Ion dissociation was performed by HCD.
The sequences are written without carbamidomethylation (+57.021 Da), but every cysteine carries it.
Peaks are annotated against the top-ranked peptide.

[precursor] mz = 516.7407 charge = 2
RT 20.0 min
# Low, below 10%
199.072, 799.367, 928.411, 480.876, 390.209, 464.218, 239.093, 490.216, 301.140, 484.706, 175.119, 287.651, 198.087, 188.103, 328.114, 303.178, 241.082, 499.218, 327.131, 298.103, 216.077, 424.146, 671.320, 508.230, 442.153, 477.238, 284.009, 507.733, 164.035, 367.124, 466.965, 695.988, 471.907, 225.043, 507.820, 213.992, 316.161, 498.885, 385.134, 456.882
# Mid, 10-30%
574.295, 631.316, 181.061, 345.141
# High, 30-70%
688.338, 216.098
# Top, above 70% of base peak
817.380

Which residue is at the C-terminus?
Arginine (R).

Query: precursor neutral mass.
1031.467 Da. Working: subtract the proton mass 1.00728 from the m/z, then multiply by 2.

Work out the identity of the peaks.
y(1) +R 175.119 | y(2) +Q 303.178 | y(3) +S 390.209 | y(4) +S 477.238 | y(5) +P 574.295 | y(5)^2 287.651 | y(6) +G 631.316 | y(6)^2 316.161 | y(7) +G 688.338 | y(8) +E 817.380 | b(2) +SQ 216.098 | b(3) +E 345.141 | y(8)-18 799.367 | y(9)-17 928.411 | y(9)-18^2 464.218 | b(2)-18 198.087 | b(2)-17 199.072 | b(3)-18 327.131 | b(3)-17 328.114 | b(4)-17 385.134 | b(5)-17 442.153 | a(2) 188.103 | p-18^2 507.733 | p-17^2 508.230

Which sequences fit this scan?
1. SQEGGPSSQR [99%]

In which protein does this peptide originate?
Ena/VASP-like protein (EVL, Q9UI08), residues 114 to 123.

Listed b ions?
b2 and b3.